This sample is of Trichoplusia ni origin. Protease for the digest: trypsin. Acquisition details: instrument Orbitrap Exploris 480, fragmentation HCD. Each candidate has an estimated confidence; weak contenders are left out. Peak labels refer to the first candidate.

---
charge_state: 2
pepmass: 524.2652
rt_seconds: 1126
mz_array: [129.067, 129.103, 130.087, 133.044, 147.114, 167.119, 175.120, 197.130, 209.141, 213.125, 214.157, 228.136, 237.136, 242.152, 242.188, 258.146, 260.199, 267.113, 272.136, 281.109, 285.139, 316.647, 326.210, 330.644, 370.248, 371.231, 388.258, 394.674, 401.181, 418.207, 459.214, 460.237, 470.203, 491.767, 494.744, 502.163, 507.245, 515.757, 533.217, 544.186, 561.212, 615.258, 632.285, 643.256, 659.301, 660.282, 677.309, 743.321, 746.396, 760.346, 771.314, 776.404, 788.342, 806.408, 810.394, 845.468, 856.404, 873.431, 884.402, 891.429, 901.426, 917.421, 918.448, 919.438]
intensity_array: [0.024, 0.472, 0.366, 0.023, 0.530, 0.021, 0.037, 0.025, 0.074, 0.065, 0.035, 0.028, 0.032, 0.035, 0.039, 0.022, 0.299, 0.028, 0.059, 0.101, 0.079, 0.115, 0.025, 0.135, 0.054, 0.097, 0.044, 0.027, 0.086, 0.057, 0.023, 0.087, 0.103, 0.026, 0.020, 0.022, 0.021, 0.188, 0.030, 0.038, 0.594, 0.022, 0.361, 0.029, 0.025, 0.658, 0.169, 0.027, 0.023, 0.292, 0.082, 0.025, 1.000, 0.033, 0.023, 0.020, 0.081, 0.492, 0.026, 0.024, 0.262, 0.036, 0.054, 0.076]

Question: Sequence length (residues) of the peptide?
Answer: A total of 8 residues.

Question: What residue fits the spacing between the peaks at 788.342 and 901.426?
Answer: The match is leucine or isoleucine (L/I): gap 113.084, residue mass 113.084.

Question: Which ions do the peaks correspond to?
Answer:
* 788.342 = b6
* 660.282 = b5
* 561.212 = b4
* 147.114 = y1
* 873.431 = a7
* 129.103 = y1-H2O
* 130.087 = y1-NH3
* 632.285 = a5
* 260.199 = y2
* 760.346 = a6
* 901.426 = b7
* 515.757 = precursor-NH3 2+
* 330.644 = b5 2+
* 281.109 = b4 2+
* 371.231 = y3-NH3
* 401.181 = b3
* 771.314 = b6-NH3
* 272.136 = b2
* 370.248 = y3-H2O
* 388.258 = y3
* 242.188 = y2-H2O
* 544.186 = b4-NH3
* 242.152 = QL internal
* 214.157 = QL-CO internal
* 533.217 = a4
* 643.256 = b5-NH3
* 228.136 = VQ internal
* 394.674 = b6 2+
* 884.402 = b7-NH3
* 776.404 = y6
* 891.429 = y7
* 133.044 = imm C(cam)

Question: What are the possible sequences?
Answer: RDEC(cam)VQLK 99%

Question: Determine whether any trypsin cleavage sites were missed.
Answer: 1 (after R1).

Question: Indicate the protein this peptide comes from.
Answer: Unconventional myosin-Va isoform X1 (LOC113499869, A0A7E5W6V9), residues 1247 to 1254.

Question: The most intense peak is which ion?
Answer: The peak at m/z 788.342 is b6: the first 6 residues (RDECVQ), charge 1+.